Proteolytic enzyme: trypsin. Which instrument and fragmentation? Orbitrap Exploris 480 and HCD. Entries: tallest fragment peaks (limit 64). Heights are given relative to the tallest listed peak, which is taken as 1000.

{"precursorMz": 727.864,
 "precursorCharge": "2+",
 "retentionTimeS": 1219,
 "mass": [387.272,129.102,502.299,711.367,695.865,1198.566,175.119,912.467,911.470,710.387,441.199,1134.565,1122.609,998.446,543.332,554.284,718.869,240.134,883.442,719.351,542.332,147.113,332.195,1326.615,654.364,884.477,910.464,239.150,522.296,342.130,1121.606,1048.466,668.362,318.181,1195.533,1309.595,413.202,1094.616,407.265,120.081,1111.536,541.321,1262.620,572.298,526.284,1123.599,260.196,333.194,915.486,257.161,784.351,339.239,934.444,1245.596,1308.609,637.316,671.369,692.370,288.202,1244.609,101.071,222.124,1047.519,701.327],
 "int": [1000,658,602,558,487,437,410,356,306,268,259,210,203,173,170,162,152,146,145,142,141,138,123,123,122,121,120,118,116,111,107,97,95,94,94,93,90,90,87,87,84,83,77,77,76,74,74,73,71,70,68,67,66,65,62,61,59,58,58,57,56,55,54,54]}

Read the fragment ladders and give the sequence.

For the precursor at m/z 727.864 in charge state 2+, the neutral mass is 1453.713 Da.

From a start of water plus a proton (19.018), the y ions read from the C-terminal end:
y1 147.113: +128.095 = K
y2 260.196: +113.083 = L/I
y3 407.265: +147.069 = F
y4 522.296: +115.031 = D
y5 637.316: +115.020 = D
y6 784.351: +147.035 = M(+15.99)
y8 998.446: +214.095 = possibly D + V
y9 1111.536: +113.090 = L/I
y10 1198.566: +87.030 = S
y11 1326.615: +128.049 = Q
Subtract the last y ion from the whole peptide (MH+): 128.11 = K

The b series is read from the N-terminus and starts from a proton (1.007):
b2 257.161: +256.154 = possibly K + Q
b ion 572.298: +315.137 = possibly E + W
b ion 671.369: +99.071 = V
b ion 1048.466: +377.097 = residues left unassigned
b ion 1195.533: +147.067 = F
b ion 1308.609: +113.076 = L/I
From the last b ion to the whole peptide (MH+ - H2O): 128.10 = K

Across the two ladders, b 572.298 to the complement of y 998.446: 115.02 = D

The peptide matched here is KQSIDVM[+15.9949]DDFLK; its mass is calculated as 1453.712 Da. Telling L from I takes more than these masses.

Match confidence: 0.99
Peak annotations: imm(Q) = 101.071, imm(F) = 120.081, y1-H2O = 129.102, y1 = 147.113, b2-H2O = 239.150, b2-NH3 = 240.134, b2 = 257.161, y2 = 260.196, y3 = 407.265, y4 = 522.296, b5-H2O = 554.284, b5 = 572.298, y5 = 637.316, b6 = 671.369, precursor-CH4SO^2 = 695.865, precursor-H2O^2 = 718.869, precursor-NH3^2 = 719.351, y6 = 784.351, y8-CH4SO = 934.444, y8 = 998.446, b9 = 1048.466, y9 = 1111.536, y10-CH4SO = 1134.565, b10 = 1195.533, y10 = 1198.566, b11-CH4SO = 1244.609, y11-CH4SO = 1262.620, b11 = 1308.609, y11-NH3 = 1309.595, y11 = 1326.615